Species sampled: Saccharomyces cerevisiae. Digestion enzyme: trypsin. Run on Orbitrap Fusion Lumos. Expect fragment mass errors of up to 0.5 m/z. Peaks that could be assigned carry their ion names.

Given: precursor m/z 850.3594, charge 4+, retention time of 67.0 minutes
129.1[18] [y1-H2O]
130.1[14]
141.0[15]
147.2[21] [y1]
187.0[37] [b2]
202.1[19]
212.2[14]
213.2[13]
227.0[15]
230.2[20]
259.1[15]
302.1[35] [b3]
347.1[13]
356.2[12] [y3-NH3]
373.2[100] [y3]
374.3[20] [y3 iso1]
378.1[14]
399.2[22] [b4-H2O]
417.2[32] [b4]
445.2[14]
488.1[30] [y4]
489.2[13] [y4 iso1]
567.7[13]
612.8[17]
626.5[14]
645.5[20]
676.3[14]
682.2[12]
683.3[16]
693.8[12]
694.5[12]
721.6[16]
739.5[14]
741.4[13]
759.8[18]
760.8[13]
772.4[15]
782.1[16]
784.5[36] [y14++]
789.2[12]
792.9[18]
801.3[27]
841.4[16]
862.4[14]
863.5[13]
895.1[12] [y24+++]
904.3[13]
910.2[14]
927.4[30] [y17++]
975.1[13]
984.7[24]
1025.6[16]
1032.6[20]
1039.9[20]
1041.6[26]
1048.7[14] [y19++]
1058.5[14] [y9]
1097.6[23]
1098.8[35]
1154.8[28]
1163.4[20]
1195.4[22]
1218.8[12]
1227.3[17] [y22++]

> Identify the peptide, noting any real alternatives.
ADDDVSNNDEEVENGLDHGNSNDRNNADPEK, probability 99%

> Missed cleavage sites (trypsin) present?
The sequence shows 1: after R24.

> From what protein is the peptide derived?
E3 ubiquitin-protein ligase TOM1 (TOM1, Q03280), residues 2413 to 2443.

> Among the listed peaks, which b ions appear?
b2, b3 and b4.

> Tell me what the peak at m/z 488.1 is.
It is y4 at m/z 488.1: the last 4 residues (DPEK), charge 1+.